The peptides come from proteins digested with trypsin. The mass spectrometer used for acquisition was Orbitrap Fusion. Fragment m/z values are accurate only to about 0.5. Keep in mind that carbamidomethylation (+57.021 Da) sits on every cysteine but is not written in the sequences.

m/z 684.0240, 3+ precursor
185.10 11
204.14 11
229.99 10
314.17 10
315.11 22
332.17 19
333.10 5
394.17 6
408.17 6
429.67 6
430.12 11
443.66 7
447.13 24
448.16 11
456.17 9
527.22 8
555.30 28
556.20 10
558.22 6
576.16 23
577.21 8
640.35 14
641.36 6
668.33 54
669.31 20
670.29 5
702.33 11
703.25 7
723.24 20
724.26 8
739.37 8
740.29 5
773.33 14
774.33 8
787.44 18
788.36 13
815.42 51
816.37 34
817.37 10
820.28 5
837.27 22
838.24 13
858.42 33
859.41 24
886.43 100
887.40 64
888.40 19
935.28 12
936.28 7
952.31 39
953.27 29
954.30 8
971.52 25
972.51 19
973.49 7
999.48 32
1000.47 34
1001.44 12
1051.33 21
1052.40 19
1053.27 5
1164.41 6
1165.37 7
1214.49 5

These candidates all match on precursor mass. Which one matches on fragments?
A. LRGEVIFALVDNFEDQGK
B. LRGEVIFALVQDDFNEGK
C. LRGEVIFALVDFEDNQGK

Answer: A

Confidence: high, 99%
Peak labels:
y2	204.14
y3	332.17
y4	447.13
y5	576.16
y6	723.24
y7	837.27
y8	952.31
y9	1051.33
y10	1164.41
b4	456.17
b5	555.30
b6	668.33
b7	815.42
b7^2	408.17
b8	886.43
b8^2	443.66
b9	999.48
y3-H2O	314.17
y3-NH3	315.11
y4-NH3	430.12
y5-H2O	558.22
y7-NH3	820.28
y8-NH3	935.28
y13-H2O^2	739.37
a5	527.22
a7	787.44
a8	858.42
b5+i	556.20
y5+i	577.21
b6+i	669.31
y6+i	724.26
b7+i	816.37
y7+i	838.24
b8+i	887.40
y8-NH3+i	936.28
y8+i	953.27